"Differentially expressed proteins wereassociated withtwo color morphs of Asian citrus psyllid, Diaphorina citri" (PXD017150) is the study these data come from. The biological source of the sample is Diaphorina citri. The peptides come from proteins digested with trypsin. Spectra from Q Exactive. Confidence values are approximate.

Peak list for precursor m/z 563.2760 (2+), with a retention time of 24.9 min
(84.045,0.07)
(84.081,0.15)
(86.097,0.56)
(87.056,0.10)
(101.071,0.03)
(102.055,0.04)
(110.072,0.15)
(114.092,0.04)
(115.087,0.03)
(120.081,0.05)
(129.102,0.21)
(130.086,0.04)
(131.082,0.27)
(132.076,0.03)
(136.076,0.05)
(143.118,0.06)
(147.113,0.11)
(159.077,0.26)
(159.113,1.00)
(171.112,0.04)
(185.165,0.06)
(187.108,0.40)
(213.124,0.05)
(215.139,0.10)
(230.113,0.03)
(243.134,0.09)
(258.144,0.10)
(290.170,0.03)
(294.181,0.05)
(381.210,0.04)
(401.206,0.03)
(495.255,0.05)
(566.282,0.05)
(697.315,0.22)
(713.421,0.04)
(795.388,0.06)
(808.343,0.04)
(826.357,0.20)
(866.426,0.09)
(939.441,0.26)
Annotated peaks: y1 +K at 147.113; y2 +F at 294.181; y3 +S at 381.210; y4 +N at 495.255; y6 +SD at 697.315; y7 +E at 826.357; y8 +L at 939.441; b2 +SV at 187.108; y1-H2O at 129.102; y1-NH3 at 130.086; y7-H2O at 808.343; a2 at 159.113; LE-CO internal at 215.139; LE internal at 243.134; immonium E-H2O at 84.045; immonium K-NH3 at 84.081; immonium L/I at 86.097; immonium N at 87.056; immonium E at 102.055; immonium F at 120.081
Putative peptide: SVLESDNSFK
Certainty: secure, 99%
Next best: none close
Molecular formula: C48H76N12O19 | Theoretical neutral mass: 1124.5350 Da | Error: +2.2 ppm | Explained intensity: 71% | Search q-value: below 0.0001 | From protein: LOW QUALITY PROTEIN: apolipophorins-like (LOC103505251, A0A3Q0IJI9) | Species: Diaphorina citri